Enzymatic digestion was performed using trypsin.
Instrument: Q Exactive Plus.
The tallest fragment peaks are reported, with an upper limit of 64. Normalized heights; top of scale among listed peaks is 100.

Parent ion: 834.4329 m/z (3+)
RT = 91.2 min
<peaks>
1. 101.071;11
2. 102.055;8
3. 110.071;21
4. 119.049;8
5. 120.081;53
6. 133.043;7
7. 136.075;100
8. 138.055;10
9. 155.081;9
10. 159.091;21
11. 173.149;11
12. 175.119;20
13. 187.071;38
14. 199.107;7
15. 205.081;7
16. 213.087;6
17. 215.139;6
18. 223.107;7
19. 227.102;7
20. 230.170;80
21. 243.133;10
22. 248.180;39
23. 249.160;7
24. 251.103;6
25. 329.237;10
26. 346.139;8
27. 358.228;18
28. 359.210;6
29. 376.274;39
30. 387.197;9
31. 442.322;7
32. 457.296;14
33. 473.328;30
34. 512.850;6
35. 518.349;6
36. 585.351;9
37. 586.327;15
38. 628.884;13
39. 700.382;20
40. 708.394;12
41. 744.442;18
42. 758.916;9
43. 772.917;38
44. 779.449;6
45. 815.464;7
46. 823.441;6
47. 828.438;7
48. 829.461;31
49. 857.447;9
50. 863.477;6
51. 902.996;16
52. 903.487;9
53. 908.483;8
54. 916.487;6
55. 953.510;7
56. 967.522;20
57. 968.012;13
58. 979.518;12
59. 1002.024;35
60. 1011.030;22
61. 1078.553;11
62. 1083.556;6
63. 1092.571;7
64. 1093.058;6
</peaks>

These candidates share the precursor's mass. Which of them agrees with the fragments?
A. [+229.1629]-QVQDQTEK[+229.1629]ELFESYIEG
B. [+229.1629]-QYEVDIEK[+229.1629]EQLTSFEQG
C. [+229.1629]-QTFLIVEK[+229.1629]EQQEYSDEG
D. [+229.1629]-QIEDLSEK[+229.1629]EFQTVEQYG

Final answer: A, [+229.1629]-QVQDQTEK[+229.1629]ELFESYIEG. How many b and y ions does each candidate match? 13 for A, 2 for B, 2 for C and 2 for D.

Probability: 99%
Interpreted peaks:
ion	m/z
immonium Y	136.08
intact tag	230.17
immonium F	120.08
b9++	772.92
y2-H2O+	187.07
b13-H2O++	1002.02
b10++	829.46
b13++	1011.03
b12++	967.52
b4+	700.38
b1+	358.23
b11++	903.00
b2+	457.30
b8++	708.39
immonium Q	101.07
int. EL	243.13
b3+	585.35
immonium E	102.06
b14++	1092.57
int. SY-CO	223.11
b5+	828.44
y2+	205.08
int. SY	251.10
int. EL-CO	215.14
b14-H2O++	1083.56